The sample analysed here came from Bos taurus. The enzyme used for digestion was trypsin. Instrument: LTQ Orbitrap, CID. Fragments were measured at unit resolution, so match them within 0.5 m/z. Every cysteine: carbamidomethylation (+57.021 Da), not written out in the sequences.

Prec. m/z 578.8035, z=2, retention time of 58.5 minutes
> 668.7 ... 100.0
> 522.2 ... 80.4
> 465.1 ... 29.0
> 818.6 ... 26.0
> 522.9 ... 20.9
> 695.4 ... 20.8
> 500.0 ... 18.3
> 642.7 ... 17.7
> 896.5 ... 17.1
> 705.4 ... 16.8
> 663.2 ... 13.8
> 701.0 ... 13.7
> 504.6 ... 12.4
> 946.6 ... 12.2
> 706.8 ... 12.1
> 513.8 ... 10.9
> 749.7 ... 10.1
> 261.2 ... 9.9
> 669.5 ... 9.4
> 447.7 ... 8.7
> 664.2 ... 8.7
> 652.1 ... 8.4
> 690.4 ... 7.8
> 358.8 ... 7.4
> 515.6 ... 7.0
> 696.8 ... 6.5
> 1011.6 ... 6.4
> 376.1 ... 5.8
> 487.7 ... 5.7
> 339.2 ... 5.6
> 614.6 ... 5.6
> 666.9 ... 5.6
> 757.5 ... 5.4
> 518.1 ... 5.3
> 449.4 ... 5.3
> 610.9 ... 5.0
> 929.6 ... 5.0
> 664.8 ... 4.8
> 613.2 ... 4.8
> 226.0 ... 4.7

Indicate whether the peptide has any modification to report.
No reportable modification.

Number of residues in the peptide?
It contains 10 residues.

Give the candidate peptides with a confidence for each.
LPQLNSQDNK
Estimated probability: 99%

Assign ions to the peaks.
- y2, 261.2
- y3, 376.1
- y6, 705.4
- y7, 818.6
- y8, 946.6
- y9++, 522.2
- b3, 339.2
- b8, 896.5
- y8-NH3, 929.6
- y8-H2O++, 465.1